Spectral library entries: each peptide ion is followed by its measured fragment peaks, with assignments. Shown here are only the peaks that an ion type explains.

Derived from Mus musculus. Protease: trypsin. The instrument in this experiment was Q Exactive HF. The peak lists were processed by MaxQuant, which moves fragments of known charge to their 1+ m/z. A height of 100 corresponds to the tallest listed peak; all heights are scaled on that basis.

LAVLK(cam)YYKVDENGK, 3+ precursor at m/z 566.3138
1583.85 (50) <y13>
1512.81 (70) <y12>
1413.74 (49) <y11>
1282.64 (5) <y10-18>
1115.54 (37) <y9>
952.48 (12) <y8>
935.45 (3) <y8-17>
789.41 (12) <y7>
748.40 (5) <y12-17^2+>
661.32 (8) <y6>
650.83 (33) <y10^2+>
562.25 (21) <y5>
462.27 (5) <internal LK(cam)Y>
447.22 (13) <y4>
429.21 (5) <y4-18>
318.18 (11) <y3>
301.15 (5) <y3-17>
284.20 (13) <b3>
204.14 (12) <y2>
186.12 (42) <y2-18>
185.13 (69) <b2>
157.13 (83) <a2>
147.11 (42) <y1>
136.08 (30) <imm Y>
130.09 (29) <y1-17>
129.10 (100) <y1-18>
102.06 (4) <imm E>
Est. probability: 90%

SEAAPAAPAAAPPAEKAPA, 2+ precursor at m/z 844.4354
1329.72 (12) <y15>
1161.63 (3) <y13>
1143.62 (3) <y13-18>
1090.59 (54) <y12>
904.49 (30) <y10-18>
780.43 (85) <y8>
762.42 (2) <y8-18>
665.36 (6) <y15^2+>
598.29 (22) <b7>
594.33 (25) <internal PPAEKA>
580.27 (11) <b7-18>
572.31 (3) <y13-18^2+>
570.29 (5) <a7>
527.25 (14) <b6>
523.29 (22) <internal PPAEK>
509.24 (7) <b6-18>
479.26 (12) <internal PAAPAA>
456.21 (5) <b5>
438.20 (3) <b5-18>
426.23 (4) <y9^2+>
408.22 (15) <internal PAAPA>
395.19 (5) <internal PPAE>
386.24 (3) <y4>
359.16 (34) <b4>
337.19 (3) <internal PAAP>
331.16 (5) <a4>
311.17 (37) <internal AAPA>
298.14 (7) <internal PAE>
288.12 (100) <b3>
270.11 (7) <b3-18>
258.15 (18) <y3>
240.13 (77) <y3-18>
217.08 (37) <b2>
189.09 (3) <a2>
187.11 (62) <y2>
169.10 (51) <y2-18>
Est. probability: 99%